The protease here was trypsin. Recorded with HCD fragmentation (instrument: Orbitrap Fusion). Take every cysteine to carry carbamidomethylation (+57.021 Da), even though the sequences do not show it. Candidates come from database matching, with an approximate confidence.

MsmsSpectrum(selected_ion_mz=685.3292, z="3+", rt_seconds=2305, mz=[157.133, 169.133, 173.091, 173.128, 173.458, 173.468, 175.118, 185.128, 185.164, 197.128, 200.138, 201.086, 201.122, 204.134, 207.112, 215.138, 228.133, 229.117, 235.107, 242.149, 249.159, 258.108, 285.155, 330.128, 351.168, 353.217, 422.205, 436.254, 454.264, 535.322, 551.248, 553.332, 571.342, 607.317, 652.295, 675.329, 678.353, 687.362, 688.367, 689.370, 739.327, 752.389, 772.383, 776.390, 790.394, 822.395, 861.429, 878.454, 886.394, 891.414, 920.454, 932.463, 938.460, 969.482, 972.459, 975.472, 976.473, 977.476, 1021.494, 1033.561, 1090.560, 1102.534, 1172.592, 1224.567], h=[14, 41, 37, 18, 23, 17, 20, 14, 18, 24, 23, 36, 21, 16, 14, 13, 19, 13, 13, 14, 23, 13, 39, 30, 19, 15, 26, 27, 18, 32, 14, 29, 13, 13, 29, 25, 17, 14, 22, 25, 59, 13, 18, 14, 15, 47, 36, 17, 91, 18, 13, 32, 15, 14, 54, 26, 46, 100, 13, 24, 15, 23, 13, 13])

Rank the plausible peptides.
AESLKDVNDPVFSTEAM[+15.9949]GK (confident, 99%)

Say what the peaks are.
173.091,a2
201.086,b2
204.134,y2
351.168,y3
422.205,y4
551.248,y5
652.295,y6
675.329,y7-CH4SO
739.327,y7
822.395,y8-CH4SO
886.394,y8
972.459,b9

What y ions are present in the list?
y2, y3, y4, y5, y6, y7 and y8.

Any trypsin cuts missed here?
1 altogether: after K5.